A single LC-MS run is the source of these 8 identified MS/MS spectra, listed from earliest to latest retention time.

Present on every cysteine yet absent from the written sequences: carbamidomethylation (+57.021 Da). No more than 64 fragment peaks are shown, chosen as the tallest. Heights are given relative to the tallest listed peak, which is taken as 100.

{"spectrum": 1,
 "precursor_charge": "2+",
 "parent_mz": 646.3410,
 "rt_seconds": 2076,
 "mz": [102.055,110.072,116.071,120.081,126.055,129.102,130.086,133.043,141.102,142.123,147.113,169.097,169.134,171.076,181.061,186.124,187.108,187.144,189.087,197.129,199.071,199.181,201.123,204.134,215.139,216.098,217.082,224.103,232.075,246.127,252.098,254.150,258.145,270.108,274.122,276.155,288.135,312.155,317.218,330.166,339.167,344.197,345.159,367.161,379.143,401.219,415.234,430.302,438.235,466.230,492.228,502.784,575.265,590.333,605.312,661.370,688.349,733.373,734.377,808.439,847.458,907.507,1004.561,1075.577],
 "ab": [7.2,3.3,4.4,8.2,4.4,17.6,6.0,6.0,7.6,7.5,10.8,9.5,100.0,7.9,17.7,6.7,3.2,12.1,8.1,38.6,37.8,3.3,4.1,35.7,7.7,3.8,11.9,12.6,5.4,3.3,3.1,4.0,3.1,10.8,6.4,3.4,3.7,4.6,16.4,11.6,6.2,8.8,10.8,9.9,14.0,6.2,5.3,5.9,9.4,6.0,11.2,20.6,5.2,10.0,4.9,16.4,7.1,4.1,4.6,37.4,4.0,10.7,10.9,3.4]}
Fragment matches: y1 147.11; y2 204.13; y3 317.22; y4 430.30; y5 590.33; y6 661.37; y7 808.44; y8 907.51; y9 1004.56; y9^2 502.78; b2 217.08; y1-H2O 129.10; y1-NH3 130.09; y2-H2O 186.12; y2-NH3 187.11; b2-H2O 199.07; b3-H2O 270.11; b4-H2O 367.16; b5-H2O 466.23; a1 102.06; a2 189.09; int(AP-CO) 141.10; int(AP) 169.10; int(PV-CO) 169.13; int(PV) 197.13; int(AC) 232.08; int(CL-CO) 246.13; int(CL) 274.12; int(PVF) 344.20; int(ACL) 345.16; int(FAC) 379.14; int(APVF) 415.23; int(FACL) 492.23; int(PVFAC) 575.27; int(PVFACL) 688.35; imm. F 120.08; imm. C(cam) 133.04
Shortlist:
#1 ESAPVFACLIGK (99%)

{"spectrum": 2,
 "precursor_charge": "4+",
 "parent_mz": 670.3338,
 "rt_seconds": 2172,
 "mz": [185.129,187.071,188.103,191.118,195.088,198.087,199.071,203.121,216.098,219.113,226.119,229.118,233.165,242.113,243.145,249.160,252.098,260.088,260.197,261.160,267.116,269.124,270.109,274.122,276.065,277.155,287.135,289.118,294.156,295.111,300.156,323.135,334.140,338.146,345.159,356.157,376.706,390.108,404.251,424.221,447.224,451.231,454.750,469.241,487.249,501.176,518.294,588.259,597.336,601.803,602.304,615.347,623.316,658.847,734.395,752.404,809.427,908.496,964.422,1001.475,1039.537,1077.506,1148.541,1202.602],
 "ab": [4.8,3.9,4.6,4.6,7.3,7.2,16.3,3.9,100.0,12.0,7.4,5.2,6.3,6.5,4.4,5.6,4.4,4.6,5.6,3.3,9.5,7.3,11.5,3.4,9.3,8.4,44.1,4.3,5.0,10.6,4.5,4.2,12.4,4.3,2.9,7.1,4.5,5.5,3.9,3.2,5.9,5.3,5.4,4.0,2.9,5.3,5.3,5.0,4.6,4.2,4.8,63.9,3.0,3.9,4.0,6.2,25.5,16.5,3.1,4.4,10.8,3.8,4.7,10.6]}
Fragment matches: y2 260.20; y4 404.25; y5 518.29; y6 615.35; y7 752.40; y7^2 376.71; y8 809.43; y9 908.50; y9^2 454.75; y10 1039.54; y11 1202.60; y11^2 601.80; b2 216.10; b3 287.14; y6-H2O 597.34; y7-H2O 734.40; b2-H2O 198.09; b2-NH3 199.07; b3-H2O 269.12; b3-NH3 270.11; a2 188.10; int(AL) 185.13; int(DA) 187.07; int(AF-CO) 191.12; int(GH) 195.09; int(AF) 219.11; int(ID) 229.12; int(FI-CO) 233.17; int(NK) 243.15; int(IY-CO) 249.16; int(FI) 261.16; int(YM-CO) 267.12; int(LC) 274.12; int(CD) 276.07; int(IY) 277.16; int(VGH) 294.16; int(YM) 295.11; int(IDA) 300.16; int(DAF) 334.14; int(ALC) 345.16; int(PNGS) 356.16; int(CDN) 390.11; int(FIY) 424.22; int(IDAF) 447.22; int(PNGSI) 469.24; y11^2 iso1 602.30
Shortlist:
#1 SQALCDNKIDAFIYMVGHPNGSIK (90%)

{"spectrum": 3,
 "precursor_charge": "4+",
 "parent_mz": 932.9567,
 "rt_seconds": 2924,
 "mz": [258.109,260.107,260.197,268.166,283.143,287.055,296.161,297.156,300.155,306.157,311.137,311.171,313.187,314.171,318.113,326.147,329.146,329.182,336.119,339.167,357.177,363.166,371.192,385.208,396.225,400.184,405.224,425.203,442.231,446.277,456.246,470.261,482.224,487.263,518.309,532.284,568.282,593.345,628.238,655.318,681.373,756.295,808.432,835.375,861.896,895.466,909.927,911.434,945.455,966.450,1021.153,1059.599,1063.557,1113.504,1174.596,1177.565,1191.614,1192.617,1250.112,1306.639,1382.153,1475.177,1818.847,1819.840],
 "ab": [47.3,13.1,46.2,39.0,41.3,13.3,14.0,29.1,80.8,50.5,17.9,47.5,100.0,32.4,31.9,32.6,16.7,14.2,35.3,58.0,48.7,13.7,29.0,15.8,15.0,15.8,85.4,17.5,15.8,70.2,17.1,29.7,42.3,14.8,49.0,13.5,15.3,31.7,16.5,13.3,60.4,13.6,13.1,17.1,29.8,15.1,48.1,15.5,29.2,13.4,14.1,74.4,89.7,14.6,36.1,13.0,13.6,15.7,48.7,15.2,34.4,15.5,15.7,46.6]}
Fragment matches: y2 260.20; y3 446.28; y4 593.35; y7 808.43; y8 895.47; y10 1063.56; y10^2 532.28; y11 1191.61; y12 1306.64; y16 1818.85; y16^2 909.93; y22^2 1250.11; b3 313.19; b4 442.23; b25^2 1382.15; b26^3 945.46; y11-NH3 1174.60; b3-NH3 296.16; b4-NH3 425.20; int(EAG) 258.11; int(QPA) 297.16; int(LDA) 300.16; int(PAH) 306.16; int(IEA) 314.17; int(DAM) 318.11; int(EAGV) 357.18; int(GSAF) 363.17; int(QIE) 371.19; int(GVLD) 385.21; int(PASGS) 400.18; int(PAHV) 405.22; int(PAHVI) 518.31; int(PHYDD) 628.24; int(PAHVIY) 681.37; int(PHYDDQ) 756.30; y11 iso1 1192.62
Shortlist:
#1 AQIEAGVLDAMMPAHVIYPHYDDQPASGSAFWLK (90%)

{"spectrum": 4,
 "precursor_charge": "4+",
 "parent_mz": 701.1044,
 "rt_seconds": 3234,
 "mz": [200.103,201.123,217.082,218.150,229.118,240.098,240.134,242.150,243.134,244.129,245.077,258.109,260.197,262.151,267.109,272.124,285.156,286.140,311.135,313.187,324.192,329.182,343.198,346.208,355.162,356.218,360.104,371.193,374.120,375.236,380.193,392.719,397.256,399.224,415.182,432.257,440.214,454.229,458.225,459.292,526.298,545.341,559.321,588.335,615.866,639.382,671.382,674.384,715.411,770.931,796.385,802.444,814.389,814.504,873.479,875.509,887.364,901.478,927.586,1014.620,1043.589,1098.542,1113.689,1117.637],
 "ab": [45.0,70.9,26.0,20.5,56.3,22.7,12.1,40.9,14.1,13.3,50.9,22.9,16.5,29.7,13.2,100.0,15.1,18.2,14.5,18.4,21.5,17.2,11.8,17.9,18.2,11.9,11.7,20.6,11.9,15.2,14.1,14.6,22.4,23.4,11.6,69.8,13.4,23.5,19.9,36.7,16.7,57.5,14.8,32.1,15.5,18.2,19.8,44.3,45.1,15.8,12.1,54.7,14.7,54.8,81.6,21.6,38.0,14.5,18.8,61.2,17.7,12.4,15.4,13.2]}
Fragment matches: y2 260.20; y3 397.26; y4 526.30; y5 639.38; y7 875.51; y9 1117.64; y9^2 559.32; y10^2 615.87; y12^2 715.41; y15^2 901.48; b4 399.22; b8 887.36; y11-NH3^2 671.38; y13-NH3^2 770.93
Shortlist:
#1 LGIDEEDDLDEQAQLLEHVIEHIK (90%)

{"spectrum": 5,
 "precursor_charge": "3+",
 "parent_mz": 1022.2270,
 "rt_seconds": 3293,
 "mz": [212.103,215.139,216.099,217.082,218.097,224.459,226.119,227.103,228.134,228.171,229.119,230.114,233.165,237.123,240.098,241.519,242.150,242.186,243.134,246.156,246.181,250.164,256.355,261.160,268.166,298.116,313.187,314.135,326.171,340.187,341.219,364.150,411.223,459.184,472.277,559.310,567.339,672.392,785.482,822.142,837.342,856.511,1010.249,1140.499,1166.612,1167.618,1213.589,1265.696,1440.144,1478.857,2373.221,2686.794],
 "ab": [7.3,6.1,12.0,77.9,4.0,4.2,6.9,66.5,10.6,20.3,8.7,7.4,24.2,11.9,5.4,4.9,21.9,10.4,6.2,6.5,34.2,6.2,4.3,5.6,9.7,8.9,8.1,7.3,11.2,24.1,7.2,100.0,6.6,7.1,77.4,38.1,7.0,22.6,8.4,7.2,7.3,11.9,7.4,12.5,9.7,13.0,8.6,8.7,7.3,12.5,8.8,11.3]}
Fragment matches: y2 246.18; y4 472.28; y5 559.31; y6 672.39; y7 785.48; y8 856.51; y14 1478.86; b2 217.08; b3 364.15; y2-H2O 228.17; int(NP) 212.10; int(EI-CO) 215.14; int(SQ) 216.10; int(PE) 227.10; int(EV) 229.12; int(FI-CO) 233.17; int(LQ) 242.15; int(LK) 242.19; int(EI) 243.13; int(FI) 261.16; int(PAV) 268.17; int(LQA) 313.19; int(SPE) 314.14; int(PEV) 326.17; int(PEI) 340.19; int(VLQ) 341.22; int(APEI) 411.22; int(SQQD) 459.18
Shortlist:
#1 TDFISQQDAPEILKNPAVLQAILSPEVK (90%)
Apparently also in the isolation window: TYDADRDGFVISGGGGMVVVEELEHALAR, 3+, precursor 1021.84. Ions: y2 246.16; y5 567.34; b7 837.34; b10 1140.50; y10 1166.61

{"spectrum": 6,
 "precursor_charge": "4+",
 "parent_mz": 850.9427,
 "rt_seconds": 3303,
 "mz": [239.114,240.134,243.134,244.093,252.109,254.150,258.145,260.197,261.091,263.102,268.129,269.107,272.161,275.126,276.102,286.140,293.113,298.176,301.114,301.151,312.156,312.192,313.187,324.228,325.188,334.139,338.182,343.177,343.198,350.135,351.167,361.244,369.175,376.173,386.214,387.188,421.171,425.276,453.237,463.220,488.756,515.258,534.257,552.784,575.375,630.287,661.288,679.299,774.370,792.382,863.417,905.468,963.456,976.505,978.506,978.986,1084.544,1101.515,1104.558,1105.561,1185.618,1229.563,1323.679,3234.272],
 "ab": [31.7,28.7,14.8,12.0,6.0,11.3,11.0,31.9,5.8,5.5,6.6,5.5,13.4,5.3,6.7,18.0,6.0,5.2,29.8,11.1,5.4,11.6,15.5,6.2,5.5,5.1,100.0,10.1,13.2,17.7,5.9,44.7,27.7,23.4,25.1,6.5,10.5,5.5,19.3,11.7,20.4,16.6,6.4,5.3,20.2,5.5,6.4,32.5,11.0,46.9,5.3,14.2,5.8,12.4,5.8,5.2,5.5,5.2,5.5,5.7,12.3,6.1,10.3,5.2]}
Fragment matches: y2 260.20; y3 361.24; y5 575.38; y10 1185.62; b2 239.11; b3 376.17; b6 679.30; b7 792.38; b8 905.47; b8^2 453.24; b9 976.51; b9^2 488.76; b11 1104.56; b11^2 552.78; b6-H2O 661.29; b7-H2O 774.37; int(GLT-H2O) 254.15; int(GLT) 272.16; int(TQA) 301.15; int(LAAG) 313.19; int(LTQ-H2O) 325.19; int(LTQ) 343.20; int(GYE) 350.14; int(AGYE) 421.17; int(GYEL) 463.22; b11 iso1 1105.56
Shortlist:
#1 THHMTAILAAGLTQAGYELVHNSFFDTITLK (90%)

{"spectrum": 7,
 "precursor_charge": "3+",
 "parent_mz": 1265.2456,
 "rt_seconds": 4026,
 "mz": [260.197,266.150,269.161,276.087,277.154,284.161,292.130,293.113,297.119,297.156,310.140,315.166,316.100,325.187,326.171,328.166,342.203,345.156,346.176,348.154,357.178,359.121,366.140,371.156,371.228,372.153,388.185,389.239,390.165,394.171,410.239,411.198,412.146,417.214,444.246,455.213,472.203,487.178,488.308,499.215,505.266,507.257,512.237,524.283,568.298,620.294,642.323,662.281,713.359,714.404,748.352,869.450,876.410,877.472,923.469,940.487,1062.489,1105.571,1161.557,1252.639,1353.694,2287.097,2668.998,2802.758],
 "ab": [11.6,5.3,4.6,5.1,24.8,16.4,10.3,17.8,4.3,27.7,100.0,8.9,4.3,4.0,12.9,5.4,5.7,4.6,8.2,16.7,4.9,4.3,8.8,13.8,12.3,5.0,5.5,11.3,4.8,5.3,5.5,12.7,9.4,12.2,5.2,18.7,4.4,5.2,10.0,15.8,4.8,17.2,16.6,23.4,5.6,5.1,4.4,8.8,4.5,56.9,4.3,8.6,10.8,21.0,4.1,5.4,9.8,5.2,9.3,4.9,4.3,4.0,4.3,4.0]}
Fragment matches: y2 310.14; y4 512.24; b2 277.15; b4 505.27; b5 620.29; b6 748.35; b7 876.41; b8 1062.49; b9 1161.56; y2-H2O 292.13; y2-NH3 293.11; int(NSL-H2O) 297.16; int(NSL) 315.17; int(LLD) 342.20; int(DDQ) 359.12; int(DPSA) 371.16; int(DQQ) 372.15; int(LDDQ) 472.20; int(DDQQ) 487.18; int(PSADQ) 499.22; int(PSADQY) 662.28
Shortlist:
#1 YLLDDQQWVNDPSADQYIANGFGEENSLVTTYQ (90%)
Apparently also in the isolation window: INPAGAPTFAPVSIEEGQDLVFNATFEVYPEVELK, 3+, precursor 1264.64. Ions: y2 260.20; b3 325.19; y3 389.24; y4 488.31; b6 524.28; y6 714.40; b9 869.45; y7 877.47; b10 940.49; y9 1105.57; y10 1252.64; y11 1353.69

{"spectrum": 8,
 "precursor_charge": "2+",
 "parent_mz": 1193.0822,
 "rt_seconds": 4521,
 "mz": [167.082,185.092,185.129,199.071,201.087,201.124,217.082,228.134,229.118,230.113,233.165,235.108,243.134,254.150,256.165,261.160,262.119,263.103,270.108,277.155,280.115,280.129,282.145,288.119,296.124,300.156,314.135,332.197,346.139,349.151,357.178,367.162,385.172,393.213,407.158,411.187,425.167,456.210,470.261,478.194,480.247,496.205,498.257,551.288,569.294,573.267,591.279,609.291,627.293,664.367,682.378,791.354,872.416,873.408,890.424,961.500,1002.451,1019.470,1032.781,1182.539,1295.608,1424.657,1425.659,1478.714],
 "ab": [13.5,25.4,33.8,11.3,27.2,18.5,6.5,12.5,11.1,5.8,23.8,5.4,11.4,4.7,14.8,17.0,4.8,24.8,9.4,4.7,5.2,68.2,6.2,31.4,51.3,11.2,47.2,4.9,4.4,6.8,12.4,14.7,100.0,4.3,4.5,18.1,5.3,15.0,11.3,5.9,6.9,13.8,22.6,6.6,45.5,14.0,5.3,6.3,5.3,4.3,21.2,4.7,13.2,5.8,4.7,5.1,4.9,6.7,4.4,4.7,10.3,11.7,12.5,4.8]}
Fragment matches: y2 280.13; y3 393.21; y9 961.50; b2 229.12; b3 300.16; b8 890.42; b9 1019.47; b10 1182.54; b11 1295.61; b12 1424.66; y2-H2O 262.12; y2-NH3 263.10; y13-NH3 1478.71; b3-H2O 282.15; b4-H2O 411.19; b8-H2O 872.42; b8-NH3 873.41; b9-NH3 1002.45; a2 201.12; int(AIA) 256.17; int(AES-H2O) 270.11; int(AES) 288.12; int(EPS-H2O) 296.12; int(EPS) 314.14; int(ALF) 332.20; int(SFN) 349.15; int(NLE) 357.18; int(PSEA) 385.17; int(ESFN) 478.19; int(PSEAI) 498.26; int(PSEAIA) 569.29; b12 iso1 1425.66
Shortlist:
#1 EVAESFNLEYLEPSEAIALFN (90%)

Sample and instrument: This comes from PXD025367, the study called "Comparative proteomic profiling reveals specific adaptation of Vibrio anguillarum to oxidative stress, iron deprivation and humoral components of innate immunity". Sample: Vibrio anguillarum. Cultures in LB with 2% salt (LBs20) at 25°C harvested at several OD600 values or grown in M9va with salmon serum; pellet and secretome separated, bead homogenization, TCA precipitation, trypsin digestion, nanoLC-MS/MS on Ultimate 3000 with Q Exactive. Proteolysis: trypsin. Mass spectrometer Q Exactive, fragmentation HCD.